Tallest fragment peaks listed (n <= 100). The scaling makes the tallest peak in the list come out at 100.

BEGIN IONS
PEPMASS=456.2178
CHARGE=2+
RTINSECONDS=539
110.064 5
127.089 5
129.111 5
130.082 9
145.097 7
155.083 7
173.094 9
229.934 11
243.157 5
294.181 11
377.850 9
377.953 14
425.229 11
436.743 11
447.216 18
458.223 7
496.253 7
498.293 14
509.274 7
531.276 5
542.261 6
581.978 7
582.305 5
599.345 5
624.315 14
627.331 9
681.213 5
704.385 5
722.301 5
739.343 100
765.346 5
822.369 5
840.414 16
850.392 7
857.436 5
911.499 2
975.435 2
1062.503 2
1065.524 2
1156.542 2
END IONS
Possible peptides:
1. ATDQAMFK - 0.99
Mods: none; Molecular formula: C39H62N10O13S; Precursor mass error: -0.9 ppm; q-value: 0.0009; Observed mass: 910.421 Da; Order not fixed by the main ion series: A1-T2, F7-K8
Fragment matches:
m/z 145.097: a2
m/z 155.083: b2-H2O
m/z 173.094: b2
m/z 294.181: y2
m/z 425.229: y3
m/z 447.216: precursor-H2O^2
m/z 496.253: y4
m/z 624.315: y5
m/z 739.343: y6
m/z 822.369: y7-H2O

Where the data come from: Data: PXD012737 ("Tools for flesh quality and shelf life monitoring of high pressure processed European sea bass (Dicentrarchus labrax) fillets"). The biological source of the sample is Dicentrarchus labrax. The study tests how high pressure processing (600 MPa, 25 °C, 5 min) affects the quality and shelf life of European sea bass fillets stored at 2 °C, compared with unprocessed control fillets. Label-free SWATH-MS proteomics was run on pooled myofibrillar and sarcoplasmic protein extracts from control and processed fillets after short-term and long-term storage. Protein digestion was performed with trypsin. The instrument in this experiment was TripleTOF 5600.